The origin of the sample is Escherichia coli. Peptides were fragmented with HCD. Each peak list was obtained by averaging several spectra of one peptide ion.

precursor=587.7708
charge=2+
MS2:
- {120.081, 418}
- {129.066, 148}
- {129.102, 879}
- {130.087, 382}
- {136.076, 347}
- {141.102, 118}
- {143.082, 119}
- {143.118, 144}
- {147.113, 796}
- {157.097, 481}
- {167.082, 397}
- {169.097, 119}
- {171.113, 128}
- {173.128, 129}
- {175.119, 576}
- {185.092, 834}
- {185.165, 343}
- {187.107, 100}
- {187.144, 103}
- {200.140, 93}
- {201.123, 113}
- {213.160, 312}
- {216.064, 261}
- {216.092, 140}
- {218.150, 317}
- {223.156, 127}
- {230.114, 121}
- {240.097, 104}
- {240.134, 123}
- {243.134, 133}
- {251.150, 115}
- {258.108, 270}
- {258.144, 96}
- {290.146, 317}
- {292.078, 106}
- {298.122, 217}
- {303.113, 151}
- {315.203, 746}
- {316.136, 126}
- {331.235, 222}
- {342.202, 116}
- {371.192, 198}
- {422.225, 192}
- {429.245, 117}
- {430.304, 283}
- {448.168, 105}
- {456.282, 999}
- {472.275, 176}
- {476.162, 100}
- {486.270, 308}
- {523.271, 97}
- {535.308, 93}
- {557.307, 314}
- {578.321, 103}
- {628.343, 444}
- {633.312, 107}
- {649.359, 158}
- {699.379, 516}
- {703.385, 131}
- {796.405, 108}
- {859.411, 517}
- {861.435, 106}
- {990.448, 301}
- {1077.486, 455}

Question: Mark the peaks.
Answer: y1 +K (147.11); y2 +A (218.15); y3 +P (315.20); y4 +N (429.25); y5 +G (486.27); y6 +A (557.31); y7 +A (628.34); y8 +A (699.38); y9 +C(cam) (859.41); y10 +M (990.45); y11 +S (1077.49); b2 +PS (185.09); b3 +M (316.14); b4 +C(cam) (476.16); y1-18 (129.10); y1-17 (130.09); y2-18 (200.14); y2-17 (201.12); b2-18 (167.08); b3-18 (298.12); a2 (157.10); a4 (448.17); AG internal (129.07); PA-28 internal (141.10); AA internal (143.08); PA internal (169.10); MC(cam) internal (292.08); C(cam)AA internal (303.11)

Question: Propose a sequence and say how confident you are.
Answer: PSMC(cam)AAAGNPAK
Reliability: 99%

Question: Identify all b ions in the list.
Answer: b2, b3 and b4.